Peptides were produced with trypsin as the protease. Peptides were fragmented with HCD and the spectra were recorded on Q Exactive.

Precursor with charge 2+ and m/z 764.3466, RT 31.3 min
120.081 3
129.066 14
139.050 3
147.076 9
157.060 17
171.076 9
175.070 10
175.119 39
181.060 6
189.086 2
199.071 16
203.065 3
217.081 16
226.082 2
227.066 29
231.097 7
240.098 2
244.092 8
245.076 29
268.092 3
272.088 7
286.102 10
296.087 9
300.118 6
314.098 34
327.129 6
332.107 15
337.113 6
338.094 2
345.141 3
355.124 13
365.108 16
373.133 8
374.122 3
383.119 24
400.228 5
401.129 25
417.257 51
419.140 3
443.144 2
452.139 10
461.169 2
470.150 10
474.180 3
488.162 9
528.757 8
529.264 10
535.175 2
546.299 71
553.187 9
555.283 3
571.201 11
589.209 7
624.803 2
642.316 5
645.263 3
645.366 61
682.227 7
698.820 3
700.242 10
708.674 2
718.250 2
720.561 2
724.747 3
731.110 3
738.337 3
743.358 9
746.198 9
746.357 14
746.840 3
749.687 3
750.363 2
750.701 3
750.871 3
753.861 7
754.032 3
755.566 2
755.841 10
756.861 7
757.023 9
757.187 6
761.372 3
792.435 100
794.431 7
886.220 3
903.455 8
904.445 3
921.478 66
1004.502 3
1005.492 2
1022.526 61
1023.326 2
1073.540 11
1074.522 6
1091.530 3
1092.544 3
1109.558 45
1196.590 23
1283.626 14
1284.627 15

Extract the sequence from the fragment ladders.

Precursor (2+) at m/z 764.3466: neutral mass 1526.679 Da.

y series, read from the C-terminus, starting from water plus a proton (19.018):
y1 175.119: +156.101 = R
y ion 417.257: +242.138 = maybe E + L/I, or K + N; order not shown
y ion 546.299: +129.042 = E
y ion 645.366: +99.067 = V
y ion 792.435: +147.069 = F
y ion 921.478: +129.043 = E
y ion 1022.526: +101.048 = T
y ion 1109.558: +87.032 = S
y ion 1196.590: +87.032 = S
y ion 1283.626: +87.036 = S
Delta (MH+ - last y): 244.06 = maybe D + E; order not shown

b ladder (N-terminus first), start = proton (1.007):
b2 245.076: +244.069 = maybe D + E, or M(+15.99) + P; order not shown
b3 332.107: +87.031 = S
b4 419.140: +87.033 = S

These steps get as far as [244.069]SSSTEFVE[242.138]R, leaving the gaps open.

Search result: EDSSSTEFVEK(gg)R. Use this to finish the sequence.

244.069 Da is ED, whose residues add up to 244.070.
242.138 Da is K(gg), whose residues add up to 242.138.
Peptide mass: 1526.685 Da (calculated).

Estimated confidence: 0.99
Assigned peaks: 175.119 is y(1); 417.257 is y(2); 546.299 is y(3); 645.366 is y(4); 792.435 is y(5); 921.478 is y(6); 1022.526 is y(7); 1109.558 is y(8); 555.283 is y(8)(2+); 1196.590 is y(9); 1283.626 is y(10); 642.316 is y(10)(2+); 245.076 is b(2); 332.107 is b(3); 419.140 is b(4); 400.228 is y(2)-NH3; 904.445 is y(6)-NH3; 1005.492 is y(7)-NH3; 227.066 is b(2)-H2O; 314.098 is b(3)-H2O; 401.129 is b(4)-H2O; 488.162 is b(5)-H2O; 589.209 is b(6)-H2O; 718.250 is b(7)-H2O; 217.081 is a(2); 755.841 is precursor-NH3(2+); 147.076 is internal-SS-CO; 157.060 is internal-SS-H2O; 171.076 is internal-ST-H2O; 175.070 is internal-SS; 189.086 is internal-ST; 203.065 is internal-DS; 231.097 is internal-TE; 120.081 is Imm-F; 1284.627 is y(10) 13C